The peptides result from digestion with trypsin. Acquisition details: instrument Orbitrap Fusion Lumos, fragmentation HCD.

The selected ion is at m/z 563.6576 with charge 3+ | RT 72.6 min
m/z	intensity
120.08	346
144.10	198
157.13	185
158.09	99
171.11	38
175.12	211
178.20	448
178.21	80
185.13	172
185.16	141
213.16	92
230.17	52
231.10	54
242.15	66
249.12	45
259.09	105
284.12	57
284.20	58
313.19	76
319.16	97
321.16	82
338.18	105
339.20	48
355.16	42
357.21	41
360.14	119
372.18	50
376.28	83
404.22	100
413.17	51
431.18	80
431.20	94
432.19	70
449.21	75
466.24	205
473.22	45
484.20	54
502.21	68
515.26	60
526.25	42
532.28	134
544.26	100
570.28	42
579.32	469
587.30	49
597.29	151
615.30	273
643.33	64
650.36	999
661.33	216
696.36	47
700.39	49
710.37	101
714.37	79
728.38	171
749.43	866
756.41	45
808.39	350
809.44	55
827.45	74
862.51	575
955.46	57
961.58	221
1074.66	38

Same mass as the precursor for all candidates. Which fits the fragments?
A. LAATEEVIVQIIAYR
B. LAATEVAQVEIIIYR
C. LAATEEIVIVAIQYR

Best fit: C

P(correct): 99%
Marked peaks:
  175.12 y1
  338.18 y2
  466.24 y3
  579.32 y4
  650.36 y5
  749.43 y6
  862.51 y7
  961.58 y8
  1074.66 y9
  185.13 b2
  357.21 b4
  615.30 b6
  728.38 b7
  827.45 b8
  158.09 y1-17
  321.16 y2-17
  449.21 y3-17
  339.20 b4-18
  597.29 b6-18
  710.37 b7-18
  809.44 b8-18
  157.13 a2
  587.30 a6
  700.39 a7
  171.11 internal VA
  185.16 internal IV-28
  213.16 internal IV
  231.10 internal TE
  242.15 internal IQ
  259.09 internal EE
  284.20 internal IVA
  313.19 internal AIQ
  360.14 internal TEE
  372.18 internal EEI
  431.18 internal ATEE
  473.22 internal TEEI